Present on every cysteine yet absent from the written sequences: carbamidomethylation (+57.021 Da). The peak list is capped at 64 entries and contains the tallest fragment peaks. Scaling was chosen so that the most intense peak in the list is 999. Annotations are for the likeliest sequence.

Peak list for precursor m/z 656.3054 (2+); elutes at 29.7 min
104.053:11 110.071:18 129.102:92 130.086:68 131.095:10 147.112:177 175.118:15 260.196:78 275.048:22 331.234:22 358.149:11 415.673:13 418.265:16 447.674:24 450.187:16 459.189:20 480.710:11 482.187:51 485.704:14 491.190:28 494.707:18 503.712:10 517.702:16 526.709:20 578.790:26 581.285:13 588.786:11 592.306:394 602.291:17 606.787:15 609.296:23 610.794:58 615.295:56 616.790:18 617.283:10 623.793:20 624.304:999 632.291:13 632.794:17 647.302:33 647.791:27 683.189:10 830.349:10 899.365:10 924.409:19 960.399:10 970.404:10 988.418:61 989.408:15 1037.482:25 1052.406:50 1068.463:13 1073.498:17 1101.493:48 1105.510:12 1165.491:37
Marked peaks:
104.05: M immonium
129.10: y(1)-H2O
130.09: y(1)-NH3
147.11: y(1)
260.20: y(2)
331.23: y(3)
358.15: b(3)-NH3
418.27: y(4)
447.67: b(8)²⁺
482.19: b(9)-H2O²⁺
491.19: b(9)²⁺
517.70: b(10)-H2O²⁺
526.71: b(10)²⁺
624.30: p-CH4SO²⁺
647.30: p-H2O²⁺
647.79: p-NH3²⁺
830.35: b(8)-CH4SO
988.42: b(10)-CH4SO
1052.41: b(10)
1101.49: b(11)-CH4SO
1165.49: b(11)
First choice: AM[+15.9949]REEGGM[+15.9949]SAIK
Certainty: good, 90%
Other candidates: none close
Mods: oxidation on M2 and oxidation on M8 | Calculated mass: 1310.5959 Da | Precursor error: +0.3 ppm | Intensity explained: 65% | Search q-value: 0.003 | Measured neutral mass: 1310.596 Da

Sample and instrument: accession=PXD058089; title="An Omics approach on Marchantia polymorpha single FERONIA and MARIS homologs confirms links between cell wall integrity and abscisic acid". Sample origin: Marchantia polymorpha. The sample: run type: fraction series; material: thallus with rhizoids; pooled conditions: Tak-1, Tak-2, Mpfer-1, Mpmri-1; extract: strong cation exchange fractionation; fraction: SCX fraction 8. Digestion: trypsin. Fragment spectra were generated by HCD and measured on Q Exactive Plus.